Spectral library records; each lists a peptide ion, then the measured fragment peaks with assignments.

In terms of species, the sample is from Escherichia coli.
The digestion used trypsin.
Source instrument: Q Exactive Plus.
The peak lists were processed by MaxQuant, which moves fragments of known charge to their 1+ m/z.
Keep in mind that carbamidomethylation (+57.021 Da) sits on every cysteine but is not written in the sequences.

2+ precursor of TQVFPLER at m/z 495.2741
101.071:3 = imm. Q
107.117:2
110.071:4
119.082:34
120.081:18 = imm. F
123.315:1
129.102:10
158.555:3
158.566:2
175.119:14 = y1
178.053:3
178.451:2
195.077:17
202.118:4 = a2
210.025:8
229.031:2
230.113:65 = b2
237.123:7
257.653:5 = y4^2+
279.169:3
293.521:2
329.183:16 = b3
351.204:1
356.559:2
377.234:2
408.518:4
416.248:2
435.166:16
477.732:2
477.820:5
497.270:4 = y4-NH3
514.297:42 = y4
634.245:2
639.295:4
661.365:62 = y5
727.373:2
760.434:100 = y6
913.260:2
1220.646:8
Confidence in the match: firm, 99%